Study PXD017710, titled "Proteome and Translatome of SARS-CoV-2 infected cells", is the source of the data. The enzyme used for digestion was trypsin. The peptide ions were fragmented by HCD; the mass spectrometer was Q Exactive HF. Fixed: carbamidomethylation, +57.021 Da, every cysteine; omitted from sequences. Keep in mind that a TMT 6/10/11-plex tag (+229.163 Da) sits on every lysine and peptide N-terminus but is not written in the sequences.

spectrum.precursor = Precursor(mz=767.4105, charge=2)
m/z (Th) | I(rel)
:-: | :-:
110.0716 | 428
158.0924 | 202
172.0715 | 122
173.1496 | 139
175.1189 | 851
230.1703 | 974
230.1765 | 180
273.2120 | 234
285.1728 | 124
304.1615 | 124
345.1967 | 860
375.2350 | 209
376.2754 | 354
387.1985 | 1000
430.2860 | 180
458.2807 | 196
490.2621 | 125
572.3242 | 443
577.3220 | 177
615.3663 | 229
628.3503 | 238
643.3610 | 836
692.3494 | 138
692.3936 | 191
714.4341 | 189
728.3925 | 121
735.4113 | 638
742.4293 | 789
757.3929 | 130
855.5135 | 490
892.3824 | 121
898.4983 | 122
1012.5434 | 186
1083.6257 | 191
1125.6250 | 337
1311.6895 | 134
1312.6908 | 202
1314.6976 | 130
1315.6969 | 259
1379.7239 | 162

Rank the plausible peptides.
DINAVLIDM[Oxidation]ER, probability 99%

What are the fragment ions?
175.1189 = y1 | 304.1615 = y2 | 345.1967 = b1 | 458.2807 = b2 | 572.3242 = b3 | 643.3610 = b4 | 742.4293 = b5 | 855.5135 = b6 | 1083.6257 = b8 | 158.0924 = y1-NH3 | 387.1985 = y3-CH4SO | 728.3925 = y6-CH4SO | 898.4983 = y8-CH4SO | 1012.5434 = y9-CH4SO | 1125.6250 = y10-CH4SO | 430.2860 = a2 | 615.3663 = a4 | 714.4341 = a5 | 735.4113 = prec-CH4SO 2+ | 230.1703 = intact tag

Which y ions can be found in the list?
y1 and y2.

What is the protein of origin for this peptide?
Double-stranded RNA-specific adenosine deaminase (ADAR, P55265), residues 329 to 339.